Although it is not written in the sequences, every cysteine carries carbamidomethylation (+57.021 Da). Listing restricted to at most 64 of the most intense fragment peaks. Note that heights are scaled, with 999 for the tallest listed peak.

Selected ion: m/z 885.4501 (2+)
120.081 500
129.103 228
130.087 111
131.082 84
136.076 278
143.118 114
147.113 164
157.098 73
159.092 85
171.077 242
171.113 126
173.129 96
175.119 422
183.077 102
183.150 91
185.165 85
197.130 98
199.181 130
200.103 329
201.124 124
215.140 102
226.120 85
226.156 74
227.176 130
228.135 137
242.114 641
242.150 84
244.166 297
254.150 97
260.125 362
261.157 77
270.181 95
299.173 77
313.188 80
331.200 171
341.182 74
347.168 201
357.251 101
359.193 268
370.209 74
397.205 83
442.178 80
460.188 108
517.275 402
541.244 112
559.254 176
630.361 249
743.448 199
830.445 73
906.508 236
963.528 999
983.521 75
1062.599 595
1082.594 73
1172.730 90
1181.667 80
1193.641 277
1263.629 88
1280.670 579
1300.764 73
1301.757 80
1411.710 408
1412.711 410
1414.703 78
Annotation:
175.119,y1 +R
347.168,y3 +GD
517.275,y5 +GL
630.361,y6 +L
743.448,y7 +I
906.508,y8 +Y
963.528,y9 +G
1062.599,y10 +V
1193.641,y11 +M
1280.670,y12 +S
1411.710,y13 +M
260.125,b3 +STA
359.193,b4 +V
171.077,b2-H2O
242.114,b3-H2O
341.182,b4-H2O
559.254,b6-H2O
331.200,a4
129.103,VG-CO internal
143.118,AV-CO internal
157.098,VG internal
171.113,AV internal
199.181,IL-CO internal
227.176,IL internal
228.135,GLG internal
136.076,Imm-Y
1412.711,y13 13C
Best candidate: STAVMSMVGYILGLGDR 65% or STAVMSMVGYIIGLGDR 35%
The sequence fits with Ile and with Leu.

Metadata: This sample is of Homo sapiens origin. Sample conditions: run type: fraction series; strain: HEK293; material: cells; dose: 250 µg peptide; fraction: 04. The proteins underwent trypsin digestion. Fragment ions were generated by HCD.